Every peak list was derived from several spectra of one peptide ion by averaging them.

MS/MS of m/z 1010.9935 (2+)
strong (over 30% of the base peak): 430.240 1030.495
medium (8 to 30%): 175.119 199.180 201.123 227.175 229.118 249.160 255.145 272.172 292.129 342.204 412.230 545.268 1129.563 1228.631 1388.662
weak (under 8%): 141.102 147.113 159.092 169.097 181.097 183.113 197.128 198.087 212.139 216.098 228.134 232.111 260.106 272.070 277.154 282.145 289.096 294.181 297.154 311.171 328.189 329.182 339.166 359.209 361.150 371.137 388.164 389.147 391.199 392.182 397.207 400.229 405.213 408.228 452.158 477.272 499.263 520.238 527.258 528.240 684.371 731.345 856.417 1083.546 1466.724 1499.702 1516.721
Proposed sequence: IDLYQC(+57.02)VVPTTWN(+0.98)ASPR
Reliability: 0.99
Lower-ranked matches: none close
Elemental formula: C90H137N23O28S
Protein match: Hydrogenase-1 large chain (hyaB, P0ACD8)
Protein positions: 523-539
Protein's organism: Escherichia coli
Order not fixed by the main ion series: I1-D2, P9-T11, A14-S15
Fragment ions: 430.240 y4 | 1030.495 y9 | 229.118 b2 | 1129.563 y10 | 545.268 y5 | 255.145 y2-NH3 | 292.129 YQ internal | 342.204 b3 | 272.172 y2 | 1388.662 y12 | 175.119 y1 | 201.123 a2 | 1228.631 y11 | 249.160 LY-CO internal | 412.230 y4-H2O | 392.182 DLY internal | 260.106 C(+57.02)V internal | 232.111 C(+57.02)V-CO internal | 289.096 QC(+57.02) internal | 277.154 LY internal | 388.164 QC(+57.02)V internal | 731.345 y6 | 452.158 YQC(+57.02) internal | 520.238 DLYQ internal | 528.240 y5-NH3 | 527.258 y5-H2O | 159.092 immonium W | 1516.721 y13 | 1499.702 y13-NH3 | 405.213 LYQ internal | 197.128 VP internal

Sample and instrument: Sample: Escherichia coli. Spectra were acquired by HCD fragmentation.